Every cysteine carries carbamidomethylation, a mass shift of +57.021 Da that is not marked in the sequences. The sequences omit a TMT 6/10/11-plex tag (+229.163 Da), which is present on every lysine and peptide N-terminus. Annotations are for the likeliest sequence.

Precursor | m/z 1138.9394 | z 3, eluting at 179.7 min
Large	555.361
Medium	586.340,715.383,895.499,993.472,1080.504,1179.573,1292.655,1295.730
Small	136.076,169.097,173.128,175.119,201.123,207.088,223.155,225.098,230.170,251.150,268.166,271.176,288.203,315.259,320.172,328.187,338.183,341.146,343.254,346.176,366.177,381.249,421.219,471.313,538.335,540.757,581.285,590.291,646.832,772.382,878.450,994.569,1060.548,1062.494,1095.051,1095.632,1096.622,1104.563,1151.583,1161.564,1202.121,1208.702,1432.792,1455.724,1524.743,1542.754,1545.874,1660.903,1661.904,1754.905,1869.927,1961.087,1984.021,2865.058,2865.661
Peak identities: y1 175.119; y2 288.203; y5 555.361; y8 895.499; y9 994.569; y11 1208.702; y12 1295.730; y13 1432.792; y14 1545.874; y15 1660.903; b1 343.254; b2 471.313; b3 586.340; b4 715.383; b5 878.450; b6 993.472; b7 1080.504; b8 1179.573; b9 1292.655; b10 1455.724; b11 1542.754; b13 1754.905; b14 1869.927; b16²⁺ 1060.548; y2-NH3 271.176; y5-NH3 538.335; b7-H2O 1062.494; b8-H2O 1161.564; b11-H2O 1524.743; b17-H2O²⁺ 1095.051; b19-H2O²⁺ 1202.121; a1 315.259; a8 1151.583; internal PA 169.097; internal SI-CO 173.128; internal SI 201.123; internal HS-H2O 207.088; internal LH-CO 223.155; internal HS 225.098; internal LH 251.150; internal PAV 268.166; internal LHS-H2O 320.172; internal IVD 328.187; internal LHS 338.183; internal PQD 341.146; internal DLH 366.177; internal PAVL 381.249; imm(Y) 136.076; tag ion 230.170; y15+i 1661.904
Hits:
  LQDEYDSVLYSIVDLHSITVPQDPAVLR (almost certain, 99%)
Monoisotopic mass: 3413.7921 Da; Precursor mass error: +1.2 ppm; Backbone bonds with an ion: 21 of 27; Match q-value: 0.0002; Protein: Tryptophan--tRNA ligase, mitochondrial (WARS2, Q9UGM6); Taxon: Homo sapiens; Order not shown by the fragments: I12-V13, I18-T19, P21-D23, P24-V26

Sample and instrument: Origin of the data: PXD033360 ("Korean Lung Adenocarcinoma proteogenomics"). Sample: Homo sapiens. Digest: trypsin. Peptides were fragmented with HCD and the spectra were recorded on Q Exactive.